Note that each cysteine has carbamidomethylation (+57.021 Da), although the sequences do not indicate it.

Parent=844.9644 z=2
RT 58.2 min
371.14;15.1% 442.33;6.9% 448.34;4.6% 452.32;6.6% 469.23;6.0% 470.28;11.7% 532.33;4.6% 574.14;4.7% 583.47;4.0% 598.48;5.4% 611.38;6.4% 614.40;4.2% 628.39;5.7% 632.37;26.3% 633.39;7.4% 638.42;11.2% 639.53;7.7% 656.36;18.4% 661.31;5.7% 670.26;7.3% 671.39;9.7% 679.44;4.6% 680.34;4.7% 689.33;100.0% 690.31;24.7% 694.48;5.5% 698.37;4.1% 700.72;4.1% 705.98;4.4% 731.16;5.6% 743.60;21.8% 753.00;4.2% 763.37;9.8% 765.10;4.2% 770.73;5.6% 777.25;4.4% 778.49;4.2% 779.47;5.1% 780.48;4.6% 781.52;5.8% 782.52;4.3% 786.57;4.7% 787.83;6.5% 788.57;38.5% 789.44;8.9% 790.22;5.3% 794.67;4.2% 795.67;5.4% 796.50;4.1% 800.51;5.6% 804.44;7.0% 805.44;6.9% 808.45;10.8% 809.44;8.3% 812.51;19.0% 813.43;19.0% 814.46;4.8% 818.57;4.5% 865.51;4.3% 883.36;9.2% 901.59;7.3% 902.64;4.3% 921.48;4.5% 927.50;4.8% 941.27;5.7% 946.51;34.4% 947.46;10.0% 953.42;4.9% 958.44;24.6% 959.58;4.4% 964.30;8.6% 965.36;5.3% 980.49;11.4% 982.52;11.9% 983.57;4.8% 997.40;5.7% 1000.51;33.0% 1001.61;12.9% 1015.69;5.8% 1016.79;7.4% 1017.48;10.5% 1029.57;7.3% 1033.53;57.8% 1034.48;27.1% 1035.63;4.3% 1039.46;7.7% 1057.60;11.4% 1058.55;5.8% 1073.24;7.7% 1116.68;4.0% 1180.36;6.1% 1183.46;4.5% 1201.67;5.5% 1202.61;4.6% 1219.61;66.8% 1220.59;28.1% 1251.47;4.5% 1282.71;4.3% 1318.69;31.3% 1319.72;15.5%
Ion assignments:
mz,ion
448.34,y4
632.37,y6 +PS
689.33,y7 +G
788.57,y8 +V
946.51,y10 +TG
1033.53,y11 +S
1219.61,y12 +W
1318.69,y13 +V
371.14,b4
470.28,b5 +V
656.36,b6 +W
901.59,b9 +STG
1000.51,b10 +V
1057.60,b11 +G
614.40,y6-H2O
671.39,y7-H2O
1201.67,y12-H2O
452.32,b5-H2O
638.42,b6-H2O
883.36,b9-H2O
982.52,b10-H2O
1039.46,b11-H2O
442.33,a5
628.39,a6
1029.57,a11
633.39,y6 isotope
690.31,y7 isotope
789.44,y8 isotope
902.64,b9 isotope
947.46,y10 isotope
983.57,b10-H2O isotope
1001.61,b10 isotope
1034.48,y11 isotope
1058.55,b11 isotope
1220.59,y12 isotope
1319.72,y13 isotope
Best hit: TGLVVWSTGVGPSSLTK
Posterior probability: 0.98
Modifications: none
Chemical formula: C76H125N19O24
Explained intensity: 62%
Bond coverage: 8 of 16
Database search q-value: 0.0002
Neutral mass: 1687.914 Da
Order not shown by the fragments: T1-V4, T8-G9, P12-S13, S14-K17

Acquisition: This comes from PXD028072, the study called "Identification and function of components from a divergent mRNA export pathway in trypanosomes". Sample species: Trypanosoma cruzi Dm28c. The study looks for protein interactors of the mRNA export factors TcSub2 and TceIF4AIII in Trypanosoma cruzi, to find new parts of the trypanosome mRNA maturation and export machinery. Each bait purification is paired with a wild-type control purification. Experimental condition: strain: Dm28c; genotype: wild type. Protein digestion was performed with trypsin. The experiment used LTQ Orbitrap XL ETD as its mass spectrometer. Fragment masses are of low resolution, good to about 0.5 m/z.